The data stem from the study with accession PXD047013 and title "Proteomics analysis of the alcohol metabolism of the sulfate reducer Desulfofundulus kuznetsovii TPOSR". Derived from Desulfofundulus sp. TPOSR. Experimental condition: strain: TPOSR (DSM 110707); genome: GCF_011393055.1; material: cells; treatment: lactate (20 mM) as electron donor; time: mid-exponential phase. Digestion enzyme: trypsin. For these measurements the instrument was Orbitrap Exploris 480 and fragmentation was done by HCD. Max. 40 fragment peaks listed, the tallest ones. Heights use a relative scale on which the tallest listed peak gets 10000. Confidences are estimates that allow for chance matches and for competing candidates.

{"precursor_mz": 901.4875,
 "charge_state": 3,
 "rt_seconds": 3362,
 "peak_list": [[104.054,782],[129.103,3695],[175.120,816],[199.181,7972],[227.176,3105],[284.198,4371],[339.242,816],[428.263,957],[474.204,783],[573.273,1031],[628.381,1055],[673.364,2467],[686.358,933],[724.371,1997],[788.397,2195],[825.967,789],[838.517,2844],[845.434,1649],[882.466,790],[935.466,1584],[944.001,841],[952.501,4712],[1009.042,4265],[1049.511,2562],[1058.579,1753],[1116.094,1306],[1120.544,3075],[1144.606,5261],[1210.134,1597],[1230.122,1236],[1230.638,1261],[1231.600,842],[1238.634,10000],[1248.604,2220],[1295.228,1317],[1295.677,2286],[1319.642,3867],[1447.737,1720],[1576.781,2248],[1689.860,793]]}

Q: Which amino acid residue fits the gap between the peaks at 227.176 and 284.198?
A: Gap 57.022: glycine (G), residue mass 57.021.

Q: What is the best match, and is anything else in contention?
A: ILGMGDVLTLIEKAQANFDAEQVAR (90%)

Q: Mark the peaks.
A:
* 104.054 = imm(M)
* 175.120 = y1
* 199.181 = a2
* 227.176 = b2
* 284.198 = b3
* 673.364 = y6
* 686.358 = b7
* 724.371 = y13++
* 788.397 = y7
* 845.434 = y15++
* 935.466 = y8
* 952.501 = y17++
* 1009.042 = y18++
* 1049.511 = y9
* 1058.579 = y19++
* 1116.094 = y20++
* 1120.544 = y10
* 1144.606 = y21++
* 1210.134 = y22++
* 1230.122 = y23-NH3++
* 1238.634 = y23++
* 1248.604 = y11
* 1319.642 = y12
* 1447.737 = y13
* 1576.781 = y14
* 1689.860 = y15

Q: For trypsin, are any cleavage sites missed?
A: The count is 1, after K13.

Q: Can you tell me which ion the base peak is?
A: m/z 1238.634: y23++, the last 23 residues (GMGDVLTLIEKAQANFDAEQVAR), charge 2+.

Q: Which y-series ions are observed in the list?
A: y1, y6, y7, y8, y9, y10, y11, y12, y13, y14, y15, y17, y18, y19, y20, y21, y22 and y23.

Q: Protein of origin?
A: Signal recognition particle protein (ffh, A0A1M6KU80, Desulfofundulus thermosubterraneus), residues 285 to 309.